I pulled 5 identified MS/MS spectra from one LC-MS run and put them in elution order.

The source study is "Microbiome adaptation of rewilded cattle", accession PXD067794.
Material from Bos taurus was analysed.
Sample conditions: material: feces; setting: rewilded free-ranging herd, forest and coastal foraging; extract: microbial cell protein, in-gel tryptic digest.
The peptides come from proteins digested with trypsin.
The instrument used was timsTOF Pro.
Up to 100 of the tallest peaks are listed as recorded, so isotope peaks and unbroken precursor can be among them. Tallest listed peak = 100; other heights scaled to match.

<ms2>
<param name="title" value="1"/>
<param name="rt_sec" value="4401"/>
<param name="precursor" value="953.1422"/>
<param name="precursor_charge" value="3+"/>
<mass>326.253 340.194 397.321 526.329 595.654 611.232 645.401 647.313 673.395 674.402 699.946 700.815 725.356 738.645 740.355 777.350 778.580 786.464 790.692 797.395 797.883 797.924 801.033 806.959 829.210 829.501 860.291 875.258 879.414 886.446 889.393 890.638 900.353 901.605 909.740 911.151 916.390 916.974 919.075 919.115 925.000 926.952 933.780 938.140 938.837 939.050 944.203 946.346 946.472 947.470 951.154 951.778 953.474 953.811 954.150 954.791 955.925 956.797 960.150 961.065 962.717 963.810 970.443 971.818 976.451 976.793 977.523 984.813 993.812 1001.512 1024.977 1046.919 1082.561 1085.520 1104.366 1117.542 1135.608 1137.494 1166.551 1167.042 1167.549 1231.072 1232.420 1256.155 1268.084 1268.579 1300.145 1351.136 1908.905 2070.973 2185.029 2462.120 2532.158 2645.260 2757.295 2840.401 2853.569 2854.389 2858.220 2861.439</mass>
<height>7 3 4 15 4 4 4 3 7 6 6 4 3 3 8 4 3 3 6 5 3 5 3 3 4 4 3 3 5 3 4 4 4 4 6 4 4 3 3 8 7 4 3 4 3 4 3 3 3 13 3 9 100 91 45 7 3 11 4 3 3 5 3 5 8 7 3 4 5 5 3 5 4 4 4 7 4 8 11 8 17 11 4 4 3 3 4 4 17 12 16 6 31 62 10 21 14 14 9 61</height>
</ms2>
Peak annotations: {"2645.260": "y22", "2532.158": "y21", "2185.029": "y18", "526.329": "b5", "947.470": "precursor-NH3+++", "2070.973": "y17", "1166.551": "y19++", "1231.072": "y20++", "740.355": "y12-NH3++", "673.395": "b6", "674.402": "b6 iso1", "797.395": "y13++", "645.401": "a6"}
Candidates, best first: {"VILAEFNYNAEPLETFPFDQSKER": 0.90}
Modifications: none
Chemical formula: C131H193N31O41
Intensity explained: 21%
Backbone bonds with an ion: 7 of 23
Neutral mass: 2856.405 Da

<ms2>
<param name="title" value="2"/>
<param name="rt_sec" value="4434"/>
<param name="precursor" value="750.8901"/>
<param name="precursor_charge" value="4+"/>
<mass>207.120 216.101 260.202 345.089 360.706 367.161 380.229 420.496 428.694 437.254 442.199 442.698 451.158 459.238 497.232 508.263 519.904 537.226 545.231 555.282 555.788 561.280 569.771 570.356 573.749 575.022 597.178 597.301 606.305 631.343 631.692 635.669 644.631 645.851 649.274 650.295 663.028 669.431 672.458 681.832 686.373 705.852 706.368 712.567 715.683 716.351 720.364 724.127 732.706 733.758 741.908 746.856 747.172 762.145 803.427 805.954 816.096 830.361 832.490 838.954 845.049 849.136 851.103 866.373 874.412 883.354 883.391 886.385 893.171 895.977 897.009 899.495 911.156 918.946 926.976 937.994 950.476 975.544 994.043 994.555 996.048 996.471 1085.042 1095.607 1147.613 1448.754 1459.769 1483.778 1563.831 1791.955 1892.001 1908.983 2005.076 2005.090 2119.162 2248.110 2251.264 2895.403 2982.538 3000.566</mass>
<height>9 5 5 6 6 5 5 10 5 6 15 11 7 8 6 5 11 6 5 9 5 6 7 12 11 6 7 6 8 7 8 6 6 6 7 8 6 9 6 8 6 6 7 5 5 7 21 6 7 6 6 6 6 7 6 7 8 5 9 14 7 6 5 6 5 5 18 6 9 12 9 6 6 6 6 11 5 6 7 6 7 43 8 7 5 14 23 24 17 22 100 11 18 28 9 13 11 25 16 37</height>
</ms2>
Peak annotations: {"1892.001": "y16", "996.471": "b9", "883.391": "b8", "2005.076": "y17", "1563.831": "y13", "838.954": "y14++", "570.356": "y5", "895.977": "y15++", "937.994": "y16-NH3++", "832.490": "y7", "669.431": "y6", "1085.042": "b19++", "994.043": "y17-H2O++", "649.274": "b6", "631.343": "y16+++", "260.202": "y2"}
Candidates, best first: {"M(+15.99)VETTAYALLTNLNLKDM(+15.99)NYVNPVIK": 0.90}
Modifications: oxidation on M1 and oxidation on M18
Chemical formula: C133H218N32O42S2
Intensity explained: 29%
Backbone bonds with an ion: 11 of 25
Protein match: Complement component 5 (C5, A0A0F6QMJ3)
Neutral mass: 2999.531 Da

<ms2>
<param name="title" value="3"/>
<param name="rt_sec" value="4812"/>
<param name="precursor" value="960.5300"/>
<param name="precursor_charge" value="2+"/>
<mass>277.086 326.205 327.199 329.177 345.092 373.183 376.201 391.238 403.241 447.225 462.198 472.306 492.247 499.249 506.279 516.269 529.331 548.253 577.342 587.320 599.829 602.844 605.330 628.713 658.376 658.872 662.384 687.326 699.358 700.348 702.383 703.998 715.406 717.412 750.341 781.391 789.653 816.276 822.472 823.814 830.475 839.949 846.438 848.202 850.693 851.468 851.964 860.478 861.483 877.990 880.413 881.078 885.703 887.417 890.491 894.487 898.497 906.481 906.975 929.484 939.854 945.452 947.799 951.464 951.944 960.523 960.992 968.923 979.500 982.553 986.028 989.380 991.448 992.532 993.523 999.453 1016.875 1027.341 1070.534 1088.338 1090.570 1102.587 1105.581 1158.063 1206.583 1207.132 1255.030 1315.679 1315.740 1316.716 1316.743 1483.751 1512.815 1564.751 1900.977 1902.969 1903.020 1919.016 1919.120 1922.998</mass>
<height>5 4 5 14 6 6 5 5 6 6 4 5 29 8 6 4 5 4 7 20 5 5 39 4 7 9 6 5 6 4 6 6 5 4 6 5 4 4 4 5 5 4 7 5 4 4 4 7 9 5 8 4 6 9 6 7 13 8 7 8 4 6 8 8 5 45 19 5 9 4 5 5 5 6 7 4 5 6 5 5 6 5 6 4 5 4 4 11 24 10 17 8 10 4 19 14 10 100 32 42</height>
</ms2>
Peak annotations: {"605.330": "b5", "492.247": "b4", "1315.740": "y11", "587.320": "b5-H2O", "1316.743": "y11 iso1", "329.177": "b3", "658.872": "y11++ iso1", "860.478": "y14++", "658.376": "y11++", "992.532": "y8", "702.383": "b6", "376.201": "y3", "851.468": "y14-H2O++", "851.964": "y14-H2O++ iso1"}
Candidates, best first: {"TVQYLPILFIDQLSNR": 0.98}
Modifications: none
Chemical formula: C89H142N22O25
Intensity explained: 21%
Backbone bonds with an ion: 7 of 15
Protein match: Lipid scramblase CLPTM1L (CLPTM1L, A2VE61)
Neutral mass: 1919.045 Da

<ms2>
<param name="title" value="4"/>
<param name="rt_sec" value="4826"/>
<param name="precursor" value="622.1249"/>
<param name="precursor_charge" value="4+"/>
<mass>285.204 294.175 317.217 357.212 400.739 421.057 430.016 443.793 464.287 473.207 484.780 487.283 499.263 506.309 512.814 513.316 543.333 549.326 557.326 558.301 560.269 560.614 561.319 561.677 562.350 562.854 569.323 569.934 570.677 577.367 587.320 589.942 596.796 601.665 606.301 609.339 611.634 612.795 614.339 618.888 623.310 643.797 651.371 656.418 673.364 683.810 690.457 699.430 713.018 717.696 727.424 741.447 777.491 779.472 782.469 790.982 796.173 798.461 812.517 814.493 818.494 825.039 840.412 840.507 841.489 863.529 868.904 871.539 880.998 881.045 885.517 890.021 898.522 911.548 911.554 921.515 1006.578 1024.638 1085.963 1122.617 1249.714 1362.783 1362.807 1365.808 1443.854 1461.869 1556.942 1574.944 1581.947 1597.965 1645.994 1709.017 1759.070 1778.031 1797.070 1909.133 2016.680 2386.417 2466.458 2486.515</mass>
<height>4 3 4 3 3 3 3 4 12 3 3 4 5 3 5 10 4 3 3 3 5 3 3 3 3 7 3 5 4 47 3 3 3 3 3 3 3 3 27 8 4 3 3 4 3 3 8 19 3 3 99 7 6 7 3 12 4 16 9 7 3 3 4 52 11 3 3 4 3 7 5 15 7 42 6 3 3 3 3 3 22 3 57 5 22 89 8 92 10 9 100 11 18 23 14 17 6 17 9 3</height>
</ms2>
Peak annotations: {"1645.994": "y15", "727.424": "b6", "1574.944": "y14", "1461.869": "y13", "1362.807": "y12", "840.507": "b7", "577.367": "y5", "911.548": "b8", "614.339": "b5", "1778.031": "b16-H2O", "1443.854": "y13-H2O", "1249.714": "y11", "699.430": "a6", "1759.070": "y16", "2386.417": "y21", "1909.133": "b17", "890.021": "b16-NH3++", "790.982": "b14++", "464.287": "y4", "1709.017": "b15", "812.517": "a7", "1556.942": "y14-H2O", "690.457": "y6", "618.888": "b11++", "814.493": "y15-H2O++", "898.522": "b16++", "779.472": "y14-NH3++", "777.491": "y7", "512.814": "b9++", "871.539": "y16-NH3++", "317.217": "y3", "549.326": "y15+++", "561.319": "y10++", "1024.638": "b9", "1006.578": "y9", "357.212": "internal LKD", "782.469": "b14-NH3++", "562.350": "b10++"}
Candidates, best first: {"VNRPFLIAIVLKDTQSIIFLGK": 0.99}
Modifications: none
Chemical formula: C118H197N29O29
Intensity explained: 76%
Backbone bonds with an ion: 16 of 21
Neutral mass: 2484.470 Da

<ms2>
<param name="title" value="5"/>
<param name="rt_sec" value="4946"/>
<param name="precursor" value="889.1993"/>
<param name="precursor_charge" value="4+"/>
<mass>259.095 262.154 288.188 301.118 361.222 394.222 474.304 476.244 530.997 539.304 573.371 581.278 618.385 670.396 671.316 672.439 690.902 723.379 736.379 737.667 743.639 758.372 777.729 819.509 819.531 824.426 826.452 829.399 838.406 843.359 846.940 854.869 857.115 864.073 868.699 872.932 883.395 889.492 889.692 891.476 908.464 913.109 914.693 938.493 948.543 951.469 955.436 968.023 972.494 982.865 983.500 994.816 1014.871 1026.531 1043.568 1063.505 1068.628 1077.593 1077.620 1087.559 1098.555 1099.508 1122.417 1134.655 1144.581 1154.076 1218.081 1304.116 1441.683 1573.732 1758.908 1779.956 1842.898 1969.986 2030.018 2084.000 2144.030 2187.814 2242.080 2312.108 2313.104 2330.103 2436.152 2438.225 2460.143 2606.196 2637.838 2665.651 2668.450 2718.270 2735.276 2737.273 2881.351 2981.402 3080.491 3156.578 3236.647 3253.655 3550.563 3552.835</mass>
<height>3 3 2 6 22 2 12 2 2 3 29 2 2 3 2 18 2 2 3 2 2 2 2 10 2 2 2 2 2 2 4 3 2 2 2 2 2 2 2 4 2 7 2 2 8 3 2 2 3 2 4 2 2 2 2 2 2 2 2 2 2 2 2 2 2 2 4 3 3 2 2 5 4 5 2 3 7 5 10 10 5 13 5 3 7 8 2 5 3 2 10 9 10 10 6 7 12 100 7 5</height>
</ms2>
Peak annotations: {"573.371": "y5", "361.222": "y3", "672.439": "y6", "2330.103": "b21", "474.304": "y4", "2312.108": "b21-H2O", "2981.402": "b26", "2735.276": "b24", "819.509": "y7", "948.543": "y8", "2606.196": "b23", "2460.143": "b22-NH3", "3080.491": "b27", "2313.104": "b21-H2O iso1", "846.940": "y15-H2O++", "539.304": "y9++", "262.154": "y2", "1441.683": "b25++", "2718.270": "b24-NH3", "1077.593": "y9"}
Candidates, best first: {"DQPTIDKIFQDLDADKDGTVNFEEFVVLVSR": 0.90}
Modifications: none
Chemical formula: C158H245N39O54
Intensity explained: 35%
Backbone bonds with an ion: 9 of 30
Protein match: Protein S100 (S100A12, A0A3S8Z5U1)
Neutral mass: 3552.768 Da